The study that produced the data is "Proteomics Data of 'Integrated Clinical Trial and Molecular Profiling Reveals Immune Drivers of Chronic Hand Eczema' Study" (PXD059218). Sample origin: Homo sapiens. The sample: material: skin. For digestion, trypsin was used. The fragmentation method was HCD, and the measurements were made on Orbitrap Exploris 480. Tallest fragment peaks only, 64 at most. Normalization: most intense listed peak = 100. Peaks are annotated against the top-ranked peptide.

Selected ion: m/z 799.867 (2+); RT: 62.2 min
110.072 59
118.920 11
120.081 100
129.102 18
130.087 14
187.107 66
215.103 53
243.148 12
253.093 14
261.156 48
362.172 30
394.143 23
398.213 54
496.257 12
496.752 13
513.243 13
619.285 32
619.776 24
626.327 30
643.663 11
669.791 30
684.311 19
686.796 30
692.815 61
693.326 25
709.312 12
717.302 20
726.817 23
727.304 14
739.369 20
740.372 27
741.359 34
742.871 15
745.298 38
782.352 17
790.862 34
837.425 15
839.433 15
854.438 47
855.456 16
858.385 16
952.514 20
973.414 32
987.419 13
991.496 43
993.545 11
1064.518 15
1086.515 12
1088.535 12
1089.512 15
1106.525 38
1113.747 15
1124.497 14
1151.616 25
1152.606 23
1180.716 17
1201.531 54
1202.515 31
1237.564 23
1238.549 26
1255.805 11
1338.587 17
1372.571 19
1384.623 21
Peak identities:
261.156,y2
398.213,y3
513.243,y4
626.327,y5
741.359,y6
854.438,y7
991.496,y8
496.257,y8^2
1106.525,y9
1237.564,y10
619.285,y10^2
1384.623,y11
692.815,y11^2
215.103,b2
362.172,b3
745.298,b6
858.385,b7
973.414,b8
1201.531,b10
1338.587,b11
669.791,b11^2
726.817,b12^2
129.102,y1-H2O
130.087,y1-NH3
243.148,y2-H2O
684.311,y11-NH3^2
187.107,a2
717.302,a6
790.862,prec-H2O^2
253.093,DH internal
394.143,FMD internal
110.072,Imm-H
120.081,Imm-F
Candidates:
  DVFMDHLDIDHNK (confidence 0.99)
Modified residues: none
Formula: C69H103N19O23S
Calculated monoisotopic mass: 1597.7195 Da
Intensity explained: 68%
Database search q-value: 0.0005
Source protein: Filaggrin (FLG, P20930)
Residues: 55-67
Precursor neutral mass: 1597.719 Da
Specificity: one end was not made by the enzyme